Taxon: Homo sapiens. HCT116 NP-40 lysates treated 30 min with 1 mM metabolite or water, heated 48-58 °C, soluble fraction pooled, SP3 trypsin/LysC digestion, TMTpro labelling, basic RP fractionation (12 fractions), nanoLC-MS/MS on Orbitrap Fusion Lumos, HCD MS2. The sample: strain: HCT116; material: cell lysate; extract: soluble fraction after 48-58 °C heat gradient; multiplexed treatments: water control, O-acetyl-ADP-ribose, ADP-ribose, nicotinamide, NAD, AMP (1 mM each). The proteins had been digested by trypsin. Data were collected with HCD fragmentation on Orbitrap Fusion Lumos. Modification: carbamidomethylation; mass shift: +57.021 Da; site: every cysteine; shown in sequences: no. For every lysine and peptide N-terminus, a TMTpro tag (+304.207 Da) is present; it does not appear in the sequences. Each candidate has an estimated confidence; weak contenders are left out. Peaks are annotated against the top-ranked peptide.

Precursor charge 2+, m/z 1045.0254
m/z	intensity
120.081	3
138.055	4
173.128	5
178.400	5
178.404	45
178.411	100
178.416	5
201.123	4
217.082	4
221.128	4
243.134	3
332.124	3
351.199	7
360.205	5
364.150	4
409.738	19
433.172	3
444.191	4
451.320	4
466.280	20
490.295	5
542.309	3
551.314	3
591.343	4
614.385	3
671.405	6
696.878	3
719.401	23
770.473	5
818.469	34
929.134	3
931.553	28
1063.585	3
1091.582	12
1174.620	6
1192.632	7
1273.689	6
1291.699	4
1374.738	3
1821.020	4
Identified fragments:
  490.30 b2
  591.34 b3
  719.40 b4
  818.47 b5
  931.55 b6
  1091.58 b7
  1192.63 b8
  1291.70 b9
  217.08 y2-H2O
  1174.62 b8-H2O
  1273.69 b9-H2O
  1374.74 b10-H2O
  1063.59 a7
  364.15 int TFD
  120.08 immonium F
Rank 1: GQTQVLCTVTFDSLES (secure)
Formula: C83[13C]7H146N20[15N]2O32S
Theoretical neutral mass: 2088.0370 Da
Precursor mass error: -0.3 ppm
Backbone bonds with an ion: 8 of 15
Source protein: Polyribonucleotide nucleotidyltransferase 1, mitochondrial (PNPT1, Q8TCS8)
Location: 389-404
Protein's organism: Homo sapiens
Neutral mass: 2088.036 Da
Termini: one end was not made by the enzyme
Order not shown by the fragments: G1-Q2, T10-S16